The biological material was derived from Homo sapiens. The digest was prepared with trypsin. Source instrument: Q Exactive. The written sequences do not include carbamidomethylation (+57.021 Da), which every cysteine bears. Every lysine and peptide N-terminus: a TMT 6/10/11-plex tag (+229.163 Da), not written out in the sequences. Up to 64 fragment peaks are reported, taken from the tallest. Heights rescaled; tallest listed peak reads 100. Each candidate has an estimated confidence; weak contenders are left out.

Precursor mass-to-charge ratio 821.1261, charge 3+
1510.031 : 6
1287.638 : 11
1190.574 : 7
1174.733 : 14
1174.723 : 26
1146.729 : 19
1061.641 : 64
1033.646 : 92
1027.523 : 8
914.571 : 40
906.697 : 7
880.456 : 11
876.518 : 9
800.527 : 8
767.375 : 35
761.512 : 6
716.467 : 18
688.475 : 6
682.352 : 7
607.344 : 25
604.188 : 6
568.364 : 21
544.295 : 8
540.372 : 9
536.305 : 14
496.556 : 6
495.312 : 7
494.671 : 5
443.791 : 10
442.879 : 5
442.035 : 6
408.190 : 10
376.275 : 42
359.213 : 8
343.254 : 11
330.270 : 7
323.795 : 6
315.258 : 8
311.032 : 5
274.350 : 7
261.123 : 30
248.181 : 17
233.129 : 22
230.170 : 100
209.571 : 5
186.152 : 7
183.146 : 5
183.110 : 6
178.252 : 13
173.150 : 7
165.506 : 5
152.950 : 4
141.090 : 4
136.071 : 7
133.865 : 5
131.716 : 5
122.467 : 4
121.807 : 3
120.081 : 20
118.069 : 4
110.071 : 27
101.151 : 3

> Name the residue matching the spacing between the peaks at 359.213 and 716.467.
It works out to 357.254, which fits lysine (K) with a TMT 6/10/11-plex tag (residue mass 357.258).

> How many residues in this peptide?
Number of residues: 14.

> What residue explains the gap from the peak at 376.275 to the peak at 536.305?
Gap 160.030: cysteine (C) with carbamidomethylation, residue mass 160.031.

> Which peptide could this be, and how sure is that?
EKPTFIPYFICACK (prob. 99%)

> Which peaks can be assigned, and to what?
imm. F = 120.08 | tag ion = 230.17 | b(1) = 359.21 | y(1) = 376.28 | internal PYF = 408.19 | y(2) = 536.31 | y(3) = 607.34 | a(2) = 688.48 | b(2) = 716.47 | y(4) = 767.38 | y(5) = 880.46 | b(4) = 914.57 | y(6) = 1027.52 | a(5) = 1033.65 | b(5) = 1061.64 | a(6) = 1146.73 | b(6) = 1174.72 | y(8) = 1287.64

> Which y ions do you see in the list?
y1, y2, y3, y4, y5, y6 and y8.

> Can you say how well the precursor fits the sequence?
The m/z calculates to 821.1245, so the error is +1.9 ppm.

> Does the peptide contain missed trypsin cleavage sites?
None present.

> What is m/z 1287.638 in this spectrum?
m/z: 1287.638 | Ion: y(8) | Description: the last 8 residues (PYFICACK), charge 1+